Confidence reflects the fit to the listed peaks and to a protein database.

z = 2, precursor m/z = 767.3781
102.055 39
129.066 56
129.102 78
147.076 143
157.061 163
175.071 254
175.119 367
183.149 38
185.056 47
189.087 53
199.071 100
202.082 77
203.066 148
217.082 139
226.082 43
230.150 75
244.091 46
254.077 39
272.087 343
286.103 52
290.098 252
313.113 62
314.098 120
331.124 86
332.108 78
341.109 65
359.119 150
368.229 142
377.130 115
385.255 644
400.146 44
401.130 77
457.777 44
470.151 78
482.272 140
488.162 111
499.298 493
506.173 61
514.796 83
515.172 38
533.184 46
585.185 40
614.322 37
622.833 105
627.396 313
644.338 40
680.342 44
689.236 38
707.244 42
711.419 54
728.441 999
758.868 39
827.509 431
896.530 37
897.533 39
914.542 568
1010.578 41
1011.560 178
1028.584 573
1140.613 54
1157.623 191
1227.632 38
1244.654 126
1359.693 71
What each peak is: y1 at 175.119, y3 at 385.255, y4 at 499.298, y5 at 627.396, y6 at 728.441, y7 at 827.509, y8 at 914.542, y8^2+ at 457.777, y9 at 1028.584, y9^2+ at 514.796, y10 at 1157.623, y11 at 1244.654, y11^2+ at 622.833, y12 at 1359.693, y12^2+ at 680.342, b2 at 175.071, b3 at 290.098, b4 at 377.130, b5 at 506.173, b7 at 707.244, y3-17 at 368.229, y4-17 at 482.272, y6-17 at 711.419, y8-18 at 896.530, y9-18 at 1010.578, y9-17 at 1011.560, y11-17 at 1227.632, y11-17^2+ at 614.322, b2-18 at 157.061, b3-18 at 272.087, b4-18 at 359.119, b5-18 at 488.162, b7-18 at 689.236, a2 at 147.076, prec-17^2+ at 758.868, internal SD-18 at 185.056, internal SE-28 at 189.087, internal SE-18 at 199.071, internal NS at 202.082, internal SD at 203.066, internal SE at 217.082, internal EN-18 at 226.082, internal TK at 230.150, internal EN at 244.091, internal SEN-18 at 313.113, internal DSE-18 at 314.098, internal SEN at 331.124, internal DSE at 332.108, imm E at 102.055, y8-18 13C at 897.533
Suggested sequence: SSDSENSVTKNPLR
Reliability: secure, 99%
Next best: -
Modifications: none | Chemical formula: C61H104N20O26 | Theoretical neutral mass: 1532.7431 Da | Matched intensity: 92% | Bond coverage: 11 of 13 | Precursor neutral mass: 1532.742 Da | Order not shown by the fragments: P12-L13

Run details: Conditions of this sample: run type: standard. Fragmentation used: HCD. Origin: chemical peptide synthesis.